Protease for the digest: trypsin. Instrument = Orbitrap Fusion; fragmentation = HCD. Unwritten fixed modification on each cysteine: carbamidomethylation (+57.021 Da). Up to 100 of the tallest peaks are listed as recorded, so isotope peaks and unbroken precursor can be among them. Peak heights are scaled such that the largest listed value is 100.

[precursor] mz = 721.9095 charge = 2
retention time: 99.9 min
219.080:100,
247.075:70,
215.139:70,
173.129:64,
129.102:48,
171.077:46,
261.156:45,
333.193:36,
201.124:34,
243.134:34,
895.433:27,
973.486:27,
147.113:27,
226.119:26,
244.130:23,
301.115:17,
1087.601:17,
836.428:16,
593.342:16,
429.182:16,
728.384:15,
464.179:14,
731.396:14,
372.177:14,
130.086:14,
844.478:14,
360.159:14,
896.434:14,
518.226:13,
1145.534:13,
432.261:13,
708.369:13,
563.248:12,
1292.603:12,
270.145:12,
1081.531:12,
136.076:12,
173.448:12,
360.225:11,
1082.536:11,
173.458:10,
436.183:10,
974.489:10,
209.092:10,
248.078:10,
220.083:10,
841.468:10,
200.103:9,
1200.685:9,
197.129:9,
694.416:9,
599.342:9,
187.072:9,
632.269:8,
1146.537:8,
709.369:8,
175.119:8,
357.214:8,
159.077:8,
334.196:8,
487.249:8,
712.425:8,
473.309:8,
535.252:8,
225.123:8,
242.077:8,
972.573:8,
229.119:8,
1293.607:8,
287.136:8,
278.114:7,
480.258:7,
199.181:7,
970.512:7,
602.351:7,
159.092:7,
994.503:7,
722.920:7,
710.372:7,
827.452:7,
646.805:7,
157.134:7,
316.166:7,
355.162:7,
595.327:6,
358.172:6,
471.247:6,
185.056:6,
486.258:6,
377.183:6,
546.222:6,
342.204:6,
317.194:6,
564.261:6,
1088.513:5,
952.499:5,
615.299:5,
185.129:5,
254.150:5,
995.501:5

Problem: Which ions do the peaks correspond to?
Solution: 147.113 [y1 +K], 261.156 [y2 +N], 360.225 [y3 +V], 473.309 [y4 +L], 602.351 [y5 +E], 731.396 [y6 +E], 844.478 [y7 +L], 972.573 [y8 +K], 1087.601 [y9 +D], 1200.685 [y10 +I], 243.134 [b2 +EI], 471.247 [b4 +ID], 599.342 [b5 +K], 712.425 [b6 +L], 841.468 [b7 +E], 970.512 [b8 +E], 129.102 [y1-H2O], 130.086 [y1-NH3], 244.130 [y2-NH3], 827.452 [y7-NH3], 225.123 [b2-H2O], 694.416 [b6-H2O], 952.499 [b8-H2O], 215.139 [a2], 342.204 [internal-IID], 357.214 [internal-IDK], 372.177 [internal-LEE], 486.258 [internal-DKLE]

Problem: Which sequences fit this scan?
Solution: {"EIIDKLEELVNK": 0.99}
Further peaks fit a co-eluting peptide: SLSAQALSIFGDHQDIYAAR (3+), giving 175.119 [y1], 201.124 [b2], 317.194 [y3], 480.258 [y4], 487.249 [b5], 593.342 [y5], 708.369 [y6], 836.428 [y7], 973.486 [y8], 1088.513 [y9], 1145.534 [y10], 1292.603 [y11]